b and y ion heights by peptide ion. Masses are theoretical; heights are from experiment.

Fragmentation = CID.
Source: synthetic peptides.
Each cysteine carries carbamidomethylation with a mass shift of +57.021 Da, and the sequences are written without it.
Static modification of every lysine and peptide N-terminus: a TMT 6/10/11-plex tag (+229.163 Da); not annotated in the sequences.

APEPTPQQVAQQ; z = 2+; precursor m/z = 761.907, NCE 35
275.135	130	y2
301.207	120	b1
527.303	539	b3
573.299	200	y5
624.355	60	b4
701.358	30	y6
725.403	999	b5
798.410	739	y7
899.458	20	y8
950.514	210	b7
996.511	539	y9
1177.641	30	b9
1222.606	310	y11
1248.679	639	b10
1376.737	100	b11

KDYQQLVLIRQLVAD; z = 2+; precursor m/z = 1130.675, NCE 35
464.285	23	y8++
513.819	34	y9++
545.293	34	y5
587.428	91	b1
634.390	45	y11++
667.398	307	b7++
698.420	45	y12++
701.394	159	y6
702.455	783	b2
723.940	340	b8++
780.482	57	b9++
814.478	91	y7
837.465	136	y14++
858.532	261	b10++
865.518	170	b3
922.562	227	b11++
927.562	295	y8
979.104	590	b12++
993.577	102	b4
1026.631	193	y9
1028.638	999	b13++
1064.156	885	b14++
1121.635	102	b5
1139.715	68	y10
1234.720	148	b6
1267.773	34	y11
1333.788	250	b7
1395.832	57	y12
1446.872	159	b8
1558.895	579	y13
1559.956	522	b9
1673.922	125	y14

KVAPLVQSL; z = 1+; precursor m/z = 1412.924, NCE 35
559.345	110	y5
587.428	569	b1
656.398	40	y6
686.497	569	b2
727.435	20	y7
757.534	999	b3
854.586	30	b4
967.670	480	b5
1066.739	759	b6
1194.797	689	b7
1281.829	280	b8

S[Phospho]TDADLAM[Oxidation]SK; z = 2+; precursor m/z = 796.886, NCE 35
376.276	210	y1
397.169	220	b1
397.736	40	y5++
463.308	330	y2
498.216	50	b2
548.281	10	y8++
610.343	250	y3
613.243	979	b3
681.380	290	y4
684.280	290	b4
799.307	40	b5
909.491	220	y6
912.391	220	b6
980.528	999	y7
983.428	200	b7
1095.555	90	y8
1130.464	90	b8
1196.603	320	y9
1217.496	50	b9

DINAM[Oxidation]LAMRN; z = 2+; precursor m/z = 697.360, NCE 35
289.162	59	y2
345.197	999	b1
411.702	20	y7++
420.202	235	y3
458.281	255	b2
468.723	39	y8++
491.239	137	y4
525.265	78	y9++
572.324	470	b3
604.324	255	y5
631.333	940	b9++
643.361	725	b4
751.359	137	y6
790.397	450	b5
822.396	235	y7
903.481	255	b6
936.439	274	y8
974.518	294	b7
1049.523	392	y9
1105.558	157	b8

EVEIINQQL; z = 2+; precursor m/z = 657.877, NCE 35
260.160	110	y2
359.213	30	b1
388.219	60	y3
458.281	60	b2
502.262	420	y4
587.324	150	b3
615.346	180	y5
700.408	410	b4
728.430	80	y6
813.492	999	b5
857.473	40	y7
927.535	280	b6
956.541	20	y8
1055.593	320	b7

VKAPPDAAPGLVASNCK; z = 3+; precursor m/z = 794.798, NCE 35
268.657	60	y2++
325.678	10	y3++
329.239	20	b1
343.752	20	b2++
376.276	110	y1
379.270	40	b3++
404.713	10	y5++
427.797	40	b4++
454.247	20	y6++
510.789	20	y7++
533.837	939	b6++
536.306	190	y2
569.355	430	b7++
587.826	889	y9++
604.874	999	b8++
623.345	70	y10++
650.349	200	y3
653.400	110	b9++
681.911	440	b10++
686.497	50	b2
716.377	20	y12++
737.381	599	y4
738.453	859	b11++
757.534	150	b3
764.903	50	y13++
787.987	40	b12++
808.418	719	y5
813.430	100	y14++
823.506	619	b13++
854.586	10	b4
867.022	150	b14++
907.487	310	y6
924.043	110	b15++
1004.059	110	b16++
1020.571	70	y7
1027.577	40	y16++
1066.666	80	b6
1077.592	140	y8
1137.703	90	b7
1174.645	430	y9
1208.740	719	b8
1245.682	30	y10
1316.719	220	y11
1431.746	30	y12
1475.899	20	b11
1574.967	10	b12
1625.852	10	y14

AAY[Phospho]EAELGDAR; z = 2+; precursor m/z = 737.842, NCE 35
246.156	519	y2
301.207	70	b1
361.183	10	y3
372.244	40	b2
418.204	50	y4
531.289	270	y5
615.274	60	b3
660.331	50	y6
731.368	70	y7
744.317	60	b4
815.354	100	b5
860.411	30	y8
944.396	400	b6
1057.480	170	b7
1103.441	20	y9
1114.502	60	b8
1174.478	130	y10
1229.529	999	b9
1300.566	60	b10

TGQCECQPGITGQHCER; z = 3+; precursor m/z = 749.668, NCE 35
301.129	40	y4++
304.162	40	y2
331.218	40	b1
388.239	70	b2
393.669	50	y6++
444.193	150	y7++
464.192	230	y3
500.735	40	y8++
516.298	480	b3
529.246	70	y9++
577.772	769	y10++
601.251	310	y4
641.802	40	y11++
676.329	240	b4
721.817	110	y12++
729.310	120	y5
786.331	430	y6
805.371	539	b5
866.353	20	y14++
887.379	829	y7
892.406	150	b14++
958.893	20	y16++
965.402	280	b6
972.422	70	b15++
1000.463	90	y8
1036.943	140	b16++
1057.484	130	y9
1093.460	999	b7
1154.537	869	y10
1247.535	80	b9
1282.596	20	y11
1360.619	70	b10
1442.626	10	y12
1461.666	20	b11
1646.746	20	b13

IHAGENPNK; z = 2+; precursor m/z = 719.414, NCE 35
304.690	10	b4++
343.254	350	b1
376.276	589	y1
474.759	50	b7++
479.761	30	y7++
480.313	380	b2
490.319	120	y2
531.780	40	b8++
548.291	400	y8++
551.350	290	b3
587.371	669	y3
608.372	130	b4
701.414	999	y4
737.414	350	b5
830.457	200	y5
851.457	480	b6
887.478	500	y6
948.510	40	b7
958.516	500	y7
1062.553	150	b8
1095.574	519	y8

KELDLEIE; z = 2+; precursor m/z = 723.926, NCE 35
261.145	10	y2
472.794	599	b4++
529.337	140	b5++
587.428	30	b1
593.858	999	b6++
618.298	10	y5
650.400	739	b7++
716.471	20	b2
731.382	20	y6
829.555	20	b3
944.582	60	b4
1057.666	30	b5
1186.708	80	b6

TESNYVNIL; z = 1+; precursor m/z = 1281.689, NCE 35
460.260	50	b2
547.292	30	b3
661.335	150	b4
824.399	400	b5
923.467	490	b6
1037.510	699	b7
1150.594	999	b8